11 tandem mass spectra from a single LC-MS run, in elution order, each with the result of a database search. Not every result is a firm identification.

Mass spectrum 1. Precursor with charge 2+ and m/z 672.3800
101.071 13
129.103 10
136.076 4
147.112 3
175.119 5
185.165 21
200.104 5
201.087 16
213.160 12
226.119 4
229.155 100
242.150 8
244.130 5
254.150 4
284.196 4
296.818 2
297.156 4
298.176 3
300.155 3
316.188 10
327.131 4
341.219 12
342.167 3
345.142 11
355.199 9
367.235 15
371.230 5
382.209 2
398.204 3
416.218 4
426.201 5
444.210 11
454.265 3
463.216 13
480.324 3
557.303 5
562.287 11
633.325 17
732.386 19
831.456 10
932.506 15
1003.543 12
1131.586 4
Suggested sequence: VLQATVVAVGSGS(fo)K, likely; VLQATVVAVGS(fo)GSK, unlikely
Assigned peaks (first sequence): immonium Q (101.071); y1-H2O (129.103); y1 (147.112); a2 (185.165); b2 (213.160); y2-H2O (244.130); b3 (341.219); int. ATVV (371.230); y5 (463.216); y12-H2O 2+ (557.303); y6 (562.287); y7 (633.325); y8 (732.386); y9 (831.456); y10 (932.506); y11 (1003.543); y12 (1131.586)

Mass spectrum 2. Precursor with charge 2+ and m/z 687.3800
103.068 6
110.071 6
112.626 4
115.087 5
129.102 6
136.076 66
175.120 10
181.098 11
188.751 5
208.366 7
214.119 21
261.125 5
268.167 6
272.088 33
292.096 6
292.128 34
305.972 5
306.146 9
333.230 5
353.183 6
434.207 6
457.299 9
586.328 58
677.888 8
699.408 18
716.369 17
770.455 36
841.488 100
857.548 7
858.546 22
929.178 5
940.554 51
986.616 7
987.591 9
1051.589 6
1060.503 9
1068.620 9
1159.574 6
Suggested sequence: AAYQVAALPK(ac)GSR, probable
Elemental formula: C61H100N18O18; Precursor error: -0.6 ppm; Order not fixed by the main ion series: A1-Y3, P9-S12
Assigned peaks: a2 (115.087); immonium Y (136.076); y1 (175.120); int. PK(ac) (268.167); int. YQ (292.128); b3 (306.146); b4 (434.207); y5 (586.328); y6 (699.408); y7 (770.455); y8 (841.488); y9 (940.554); y10-NH3 (1051.589); y10 (1068.620)

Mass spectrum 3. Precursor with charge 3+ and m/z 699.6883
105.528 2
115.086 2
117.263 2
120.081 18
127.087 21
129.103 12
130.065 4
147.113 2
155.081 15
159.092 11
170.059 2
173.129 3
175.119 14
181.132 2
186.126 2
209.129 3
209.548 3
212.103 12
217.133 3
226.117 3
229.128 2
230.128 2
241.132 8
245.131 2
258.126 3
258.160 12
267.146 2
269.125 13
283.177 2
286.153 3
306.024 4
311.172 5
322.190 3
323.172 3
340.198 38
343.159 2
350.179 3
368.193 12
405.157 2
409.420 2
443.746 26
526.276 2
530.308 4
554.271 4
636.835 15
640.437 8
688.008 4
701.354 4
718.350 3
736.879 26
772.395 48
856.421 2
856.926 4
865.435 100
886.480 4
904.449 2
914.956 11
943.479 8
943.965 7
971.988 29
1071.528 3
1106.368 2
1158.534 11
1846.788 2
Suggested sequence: GPGGAWAAEVISN(deam)ARENIQR, probable
Elemental formula: C89H141N29O30; Precursor error: +1.5 ppm; Order not fixed by the main ion series: G1-P2, A5-N13, A14-E16, N17-Q19
Assigned peaks: a2 (127.087); b2 (155.081); immonium W (159.092); y1 (175.119); b3 (212.103); a4 (241.132); b4 (269.125); y2-NH3 (286.153); y7 2+ (443.746); y4 (530.308); y7 (886.480); y17 2+ (943.479); y18 2+ (971.988)

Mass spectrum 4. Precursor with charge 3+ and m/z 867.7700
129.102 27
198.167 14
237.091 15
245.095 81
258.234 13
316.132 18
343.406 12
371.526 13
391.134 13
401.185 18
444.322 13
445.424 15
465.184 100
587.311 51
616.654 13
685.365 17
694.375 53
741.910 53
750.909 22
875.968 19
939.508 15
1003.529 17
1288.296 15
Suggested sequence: NIGSNRPLSPHITIYSWSLPMAM(ox), likely; NIGSNRPLSPHITIYSWSLPM(ox)AM, unlikely
Assigned peaks (first sequence): y2 (237.091); y4-CH4SO (401.185); y4 (465.184); b11 2+ (587.311); b13-H2O 2+ (685.365); b13 2+ (694.375); b14-H2O 2+ (741.910); b16 2+ (875.968); b9 (939.508)

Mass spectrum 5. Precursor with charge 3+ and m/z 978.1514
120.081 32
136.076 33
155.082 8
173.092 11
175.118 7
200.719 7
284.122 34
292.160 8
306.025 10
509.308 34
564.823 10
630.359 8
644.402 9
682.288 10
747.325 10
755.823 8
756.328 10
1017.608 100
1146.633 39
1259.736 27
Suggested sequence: (+26)-EQWTKYEEENFYLEPYLKEVIR, possible
Assigned peaks: immonium F (120.081); immonium Y (136.076); y1 (175.118); b2 (284.122); y8 2+ (509.308); y9-H2O 2+ (564.823); y10 2+ (630.359); y5 (644.402); b10 2+ (682.288); b11-NH3 2+ (747.325); b11 2+ (755.823); b11 2+ isotope (756.328); y8 (1017.608); y9 (1146.633); y10 (1259.736)

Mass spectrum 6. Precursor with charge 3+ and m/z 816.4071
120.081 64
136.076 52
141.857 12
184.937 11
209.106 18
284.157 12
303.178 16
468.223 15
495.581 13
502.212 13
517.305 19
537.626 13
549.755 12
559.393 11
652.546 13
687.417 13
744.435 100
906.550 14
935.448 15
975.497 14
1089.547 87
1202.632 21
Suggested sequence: (+26)-EKPDDPLNYFLGGC(cam)AGGLTLGAR, unlikely
Assigned peaks: immonium F (120.081); immonium Y (136.076); b2 (284.157); y3 (303.178); b8 2+ (468.223); y5 (517.305); b9 2+ (549.755); y7 (687.417); y8 (744.435); b8 (935.448); y10 (975.497); y12 (1089.547); y13 (1202.632)

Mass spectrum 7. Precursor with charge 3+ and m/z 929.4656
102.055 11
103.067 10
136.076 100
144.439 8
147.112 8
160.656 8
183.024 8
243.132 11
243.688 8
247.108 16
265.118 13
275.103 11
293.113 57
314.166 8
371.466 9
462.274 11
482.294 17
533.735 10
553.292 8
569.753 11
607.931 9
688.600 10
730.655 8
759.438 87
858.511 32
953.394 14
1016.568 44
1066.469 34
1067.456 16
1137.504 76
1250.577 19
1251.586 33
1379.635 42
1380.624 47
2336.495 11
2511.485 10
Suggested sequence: (ac)-VDIDDHTDLAIEYEVSAVPTVLAMK, unlikely
Assigned peaks: immonium E (102.055); immonium Y (136.076); y1 (147.112); int. IE (243.132); int. EY-CO (265.118); int. EY-H2O (275.103); int. EY (293.113); y4 (462.274); int. PTVLA (482.294); b9 2+ (533.735); y7 (759.438); y8 (858.511); b8 (953.394); y10 (1016.568); b9 (1066.469); b10 (1137.504); b11 (1250.577); b12 (1379.635)

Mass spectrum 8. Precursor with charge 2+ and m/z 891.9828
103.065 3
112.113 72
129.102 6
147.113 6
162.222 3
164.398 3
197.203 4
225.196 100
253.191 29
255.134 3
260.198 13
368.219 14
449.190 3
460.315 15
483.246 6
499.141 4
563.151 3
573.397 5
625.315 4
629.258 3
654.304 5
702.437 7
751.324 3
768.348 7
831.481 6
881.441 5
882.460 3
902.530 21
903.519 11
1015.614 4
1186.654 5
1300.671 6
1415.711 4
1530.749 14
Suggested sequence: (+26)-LLDDNGNIAEELSILK, likely
Assigned peaks: a1 (112.113); y1-H2O (129.102); y1 (147.113); a2 (225.196); b2 (253.191); y2 (260.198); b3 (368.219); y4 (460.315); b4 (483.246); y5 (573.397); b6 (654.304); y6 (702.437); b7-NH3 (751.324); b7 (768.348); y7 (831.481); b8 (881.441); y8 (902.530); y9 (1015.614); y11 (1186.654); y13 (1415.711); y14 (1530.749)

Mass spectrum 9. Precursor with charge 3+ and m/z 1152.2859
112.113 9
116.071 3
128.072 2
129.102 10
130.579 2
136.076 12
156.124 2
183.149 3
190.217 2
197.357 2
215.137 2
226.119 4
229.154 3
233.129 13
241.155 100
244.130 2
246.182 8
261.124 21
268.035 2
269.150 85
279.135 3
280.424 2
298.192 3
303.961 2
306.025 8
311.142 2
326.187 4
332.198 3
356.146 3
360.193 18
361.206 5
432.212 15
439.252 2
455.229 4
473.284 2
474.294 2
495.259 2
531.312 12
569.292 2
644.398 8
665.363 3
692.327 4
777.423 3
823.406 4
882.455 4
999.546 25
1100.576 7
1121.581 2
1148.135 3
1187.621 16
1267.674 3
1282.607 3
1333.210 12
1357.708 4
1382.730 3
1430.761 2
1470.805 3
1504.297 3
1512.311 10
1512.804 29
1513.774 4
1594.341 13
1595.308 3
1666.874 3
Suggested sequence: (+26)-EIYPYVIQELRPTLNELGISTPEELGLDKV, possible
Assigned peaks: a1 (128.072); immonium Y (136.076); int. TL (215.137); y2-NH3 (229.154); int. YP-CO (233.129); a2 (241.155); int. DK (244.130); y2 (246.182); int. YP (261.124); b2 (269.150); int. PEE (356.146); int. PYV (360.193); y3 (361.206); b3 (432.212); y4 (474.294); y5 (531.312); y6 (644.398); b5 (692.327); y9 (999.546); y10 (1100.576); y11 (1187.621); y23-NH3 2+ (1267.674); b23-NH3 2+ (1333.210); y13 (1357.708); b11 (1430.761); y14 (1470.805); y27 2+ (1512.311); y27 2+ isotope (1512.804)

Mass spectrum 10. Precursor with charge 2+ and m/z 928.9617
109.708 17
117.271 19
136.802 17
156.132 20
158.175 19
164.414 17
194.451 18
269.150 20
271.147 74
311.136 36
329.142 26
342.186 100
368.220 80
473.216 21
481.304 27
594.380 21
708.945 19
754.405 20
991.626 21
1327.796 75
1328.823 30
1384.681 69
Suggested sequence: (+26)-MLAMPIDLDTLSPEER, possible
Assigned peaks: b2 (271.147); b3 (342.186); b4 (473.216); y12 (1384.681)

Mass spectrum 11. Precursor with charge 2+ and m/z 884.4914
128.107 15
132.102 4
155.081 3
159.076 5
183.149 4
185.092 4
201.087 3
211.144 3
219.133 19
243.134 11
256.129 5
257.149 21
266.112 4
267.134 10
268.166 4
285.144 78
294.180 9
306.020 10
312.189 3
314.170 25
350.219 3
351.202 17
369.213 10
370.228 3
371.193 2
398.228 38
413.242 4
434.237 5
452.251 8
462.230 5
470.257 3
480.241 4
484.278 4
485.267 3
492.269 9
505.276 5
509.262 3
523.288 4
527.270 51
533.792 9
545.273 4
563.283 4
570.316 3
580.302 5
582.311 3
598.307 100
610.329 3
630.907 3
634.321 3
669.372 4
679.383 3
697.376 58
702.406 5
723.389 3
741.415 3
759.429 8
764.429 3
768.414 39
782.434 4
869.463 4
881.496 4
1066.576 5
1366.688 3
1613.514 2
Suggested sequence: (ac)-IEIEAVAIQGPLTTASL, probable
Elemental formula: C79H134N18O27; Precursor error: +0.9 ppm; Order not fixed by the main ion series: I1-E2, P11-L12, T13-A15
Assigned peaks: a1 (128.107); y1 (132.102); int. GP (155.081); int. AS (159.076); int. PL-CO (183.149); int. EA (201.087); int. PL (211.144); y2 (219.133); int. EI (243.134); a2 (257.149); b2-H2O (267.134); int. GPL (268.166); b2 (285.144); int. PLT-H2O (294.180); int. PLT (312.189); int. IEA (314.170); int. GPLT (369.213); int. EAVA (371.193); b3 (398.228); int. IEAV (413.242); int. PLTTA (484.278); y5 (492.269); b4-H2O (509.262); b4 (527.270); a5 (570.316); b5-H2O (580.302); b5 (598.307); b6 (697.376); y7 (702.406); y8-H2O (741.415); y8 (759.429); b7 (768.414); b8 (881.496); b10 (1066.576)

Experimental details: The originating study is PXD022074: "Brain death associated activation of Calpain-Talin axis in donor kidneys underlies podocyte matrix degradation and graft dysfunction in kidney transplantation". The sample was sourced from Homo sapiens. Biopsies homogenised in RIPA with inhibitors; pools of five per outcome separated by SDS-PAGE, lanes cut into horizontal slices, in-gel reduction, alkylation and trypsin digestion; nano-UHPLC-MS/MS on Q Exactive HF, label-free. The sample: run type: fraction series; material: kidney cortex biopsy, pooled; fraction: gel slice 23. The proteins had been digested by trypsin. The peptides were measured on Q Exactive HF.